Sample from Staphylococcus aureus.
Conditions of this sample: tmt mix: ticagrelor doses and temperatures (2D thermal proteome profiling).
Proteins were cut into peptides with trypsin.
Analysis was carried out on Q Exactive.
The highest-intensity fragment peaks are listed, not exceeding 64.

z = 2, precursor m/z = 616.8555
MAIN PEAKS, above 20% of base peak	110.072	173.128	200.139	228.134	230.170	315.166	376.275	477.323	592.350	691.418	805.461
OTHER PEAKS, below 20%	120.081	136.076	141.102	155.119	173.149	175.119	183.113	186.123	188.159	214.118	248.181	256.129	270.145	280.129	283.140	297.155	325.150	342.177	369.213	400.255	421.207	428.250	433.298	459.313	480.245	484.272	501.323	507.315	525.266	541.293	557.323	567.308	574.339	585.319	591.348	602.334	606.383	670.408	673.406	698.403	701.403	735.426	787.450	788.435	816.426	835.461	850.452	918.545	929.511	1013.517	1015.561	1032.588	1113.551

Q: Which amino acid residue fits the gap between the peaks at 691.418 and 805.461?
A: Delta = 114.043; match: asparagine (N) (residue mass 114.043).

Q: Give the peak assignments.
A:
- a2, 173.128
- b2-H2O, 183.113
- int NV-CO, 186.123
- int IN-CO, 200.139
- int NV, 214.118
- int IN, 228.134
- cleaved tag, 230.170
- b3-H2O, 297.155
- b3, 315.166
- int NIN, 342.177
- y1, 376.275
- a4, 400.255
- b4, 428.250
- y2-H2O, 459.313
- y2, 477.323
- b5-NH3, 525.266
- y3-H2O, 574.339
- y3, 592.350
- y4-H2O, 673.406
- y4, 691.418
- y5-H2O, 787.450
- y5-NH3, 788.435
- y5, 805.461
- y6, 918.545
- y7-NH3, 1015.561
- y7, 1032.588

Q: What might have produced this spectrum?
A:
  SININVDTK[+229.1629], firm